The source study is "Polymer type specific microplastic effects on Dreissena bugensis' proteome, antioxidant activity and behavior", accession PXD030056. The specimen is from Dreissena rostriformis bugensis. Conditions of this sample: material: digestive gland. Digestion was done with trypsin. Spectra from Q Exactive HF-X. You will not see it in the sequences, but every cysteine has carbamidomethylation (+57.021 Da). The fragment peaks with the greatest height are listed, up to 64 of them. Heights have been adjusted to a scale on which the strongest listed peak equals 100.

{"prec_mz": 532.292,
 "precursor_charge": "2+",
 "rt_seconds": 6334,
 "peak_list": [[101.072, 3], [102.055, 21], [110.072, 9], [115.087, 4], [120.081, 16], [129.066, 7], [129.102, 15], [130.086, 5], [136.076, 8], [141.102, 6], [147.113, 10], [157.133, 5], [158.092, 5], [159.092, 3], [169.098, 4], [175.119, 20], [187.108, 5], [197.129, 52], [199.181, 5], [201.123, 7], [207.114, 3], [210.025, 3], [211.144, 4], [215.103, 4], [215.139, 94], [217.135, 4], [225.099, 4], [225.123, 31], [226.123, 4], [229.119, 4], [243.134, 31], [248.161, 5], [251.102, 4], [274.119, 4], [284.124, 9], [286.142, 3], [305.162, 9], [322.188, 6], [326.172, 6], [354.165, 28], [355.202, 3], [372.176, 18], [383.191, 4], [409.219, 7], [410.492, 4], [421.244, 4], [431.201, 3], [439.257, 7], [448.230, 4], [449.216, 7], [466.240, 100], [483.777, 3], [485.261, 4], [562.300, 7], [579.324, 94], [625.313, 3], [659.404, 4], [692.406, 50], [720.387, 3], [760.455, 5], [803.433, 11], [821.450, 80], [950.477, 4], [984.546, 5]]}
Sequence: EIEILGSFR
Est. probability: 0.99
Molecular formula: C48H78N12O15
Monoisotopic mass: 1062.5710 Da
Cleavages seen: 7 of 8
Protein: Sorbitol dehydrogenase (DPMN_051094, A0A9D4HMZ2)
Position in protein: 255-263
Fragment ions:
mz,ion
175.119,y1
322.188,y2
409.219,y3
466.240,y4
579.324,y5
692.406,y6
821.450,y7
243.134,b2
372.176,b3
485.261,b4
158.092,y1-NH3
305.162,y2-NH3
448.230,y4-H2O
449.216,y4-NH3
562.300,y5-NH3
803.433,y7-H2O
225.123,b2-H2O
354.165,b3-H2O
102.055,a1
215.139,a2
120.081,imm F